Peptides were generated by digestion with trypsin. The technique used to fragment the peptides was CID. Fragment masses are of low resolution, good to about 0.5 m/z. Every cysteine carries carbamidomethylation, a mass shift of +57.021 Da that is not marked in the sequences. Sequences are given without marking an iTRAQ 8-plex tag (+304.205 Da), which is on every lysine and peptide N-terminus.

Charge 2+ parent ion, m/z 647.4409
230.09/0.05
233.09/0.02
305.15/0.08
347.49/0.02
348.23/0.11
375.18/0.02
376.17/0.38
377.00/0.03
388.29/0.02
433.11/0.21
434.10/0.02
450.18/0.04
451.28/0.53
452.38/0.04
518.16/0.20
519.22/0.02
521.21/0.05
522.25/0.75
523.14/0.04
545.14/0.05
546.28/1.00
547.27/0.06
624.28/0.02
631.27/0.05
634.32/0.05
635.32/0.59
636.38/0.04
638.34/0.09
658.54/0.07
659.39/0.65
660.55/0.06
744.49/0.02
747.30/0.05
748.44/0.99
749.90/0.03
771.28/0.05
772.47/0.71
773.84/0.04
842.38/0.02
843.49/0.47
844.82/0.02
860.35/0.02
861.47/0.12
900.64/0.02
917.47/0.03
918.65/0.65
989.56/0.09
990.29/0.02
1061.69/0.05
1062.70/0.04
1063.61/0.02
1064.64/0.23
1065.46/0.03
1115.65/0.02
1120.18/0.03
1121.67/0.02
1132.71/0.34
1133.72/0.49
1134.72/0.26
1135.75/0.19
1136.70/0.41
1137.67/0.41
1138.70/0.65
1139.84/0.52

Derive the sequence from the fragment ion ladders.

The 2+ precursor ion, m/z 647.4409, has neutral mass 1292.867 Da.

The y-ion series, read from the C-terminus, with a start of 19.018 (water plus a proton):
y1 451.28: +432.26 = K(+304.21)
y2 522.25: +70.97 = A
y3 635.32: +113.07 = L/I
y4 748.44: +113.12 = L/I
y5 861.47: +113.03 = L/I
y6 918.65: +57.18 = G
Mass difference, last y ion to MH+: 375.22 = A with the terminal +304.21

With a proton (1.007) as the starting point, the b ladder from the N-terminus reads:
b1 376.17: +375.16 = A with the terminal +304.21
b2 433.11: +56.94 = G
b3 546.28: +113.17 = L/I
b4 659.39: +113.11 = L/I
b5 772.47: +113.08 = L/I
b6 843.49: +71.02 = A
MH+ - H2O - last b ion: 432.37 = K(+304.21)

AGIIIAK, calculated mass 1292.864 Da, is the peptide that was matched. The steps do not tell L from I, so the letters chosen there are not shown by the ladders.

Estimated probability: 99%
Identified fragments: 348.23: a(1); 376.17: b(1); 377.00: b(1)+i; 433.11: b(2); 434.10: b(2)+i; 451.28: y(1); 452.38: y(1)+i; 518.16: a(3); 522.25: y(2); 523.14: y(2)+i; 546.28: b(3); 547.27: b(3)+i; 635.32: y(3); 636.38: y(3)+i; 638.34: p-H2O²⁺; 659.39: b(4); 660.55: b(4)+i; 748.44: y(4); 772.47: b(5); 843.49: b(6); 861.47: y(5); 918.65: y(6)